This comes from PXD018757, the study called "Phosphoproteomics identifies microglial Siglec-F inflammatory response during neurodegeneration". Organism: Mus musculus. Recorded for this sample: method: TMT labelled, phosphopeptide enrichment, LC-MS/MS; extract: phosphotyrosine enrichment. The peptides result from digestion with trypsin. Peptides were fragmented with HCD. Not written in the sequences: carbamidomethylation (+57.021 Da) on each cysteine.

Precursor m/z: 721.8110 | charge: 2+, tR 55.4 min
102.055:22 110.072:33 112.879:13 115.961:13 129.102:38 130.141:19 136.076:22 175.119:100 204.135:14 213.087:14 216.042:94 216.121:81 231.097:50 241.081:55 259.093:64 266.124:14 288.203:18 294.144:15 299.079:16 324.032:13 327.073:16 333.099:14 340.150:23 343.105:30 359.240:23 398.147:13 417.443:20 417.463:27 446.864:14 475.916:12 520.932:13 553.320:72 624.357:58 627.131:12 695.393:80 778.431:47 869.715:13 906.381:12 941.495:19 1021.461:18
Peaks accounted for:
175.119,y1+
216.042,imm. Y(ph)
695.393,y7+
553.320,y5+
259.093,b2+
624.357,y6+
241.081,b2-H2O+
231.097,a2+
778.431,y8-CH4SO+
110.072,imm. H
343.105,int VY[Phospho]
340.150,b3-H2O+
359.240,y3+
102.055,a1+
136.076,imm. Y
1021.461,y9-CH4SO+
288.203,y2+
266.124,int AGH
ID: EEVY[Phospho]M[Oxidation]AAGHALR
Chance of being right: 99%
Next best: none close
Elemental formula: C58H92N17O22PS
Mass error: +0.9 ppm
Backbone bonds with an ion: 7 of 11
Taxon: Mus musculus
Residues the ladder does not order: V3-M5, G8-H9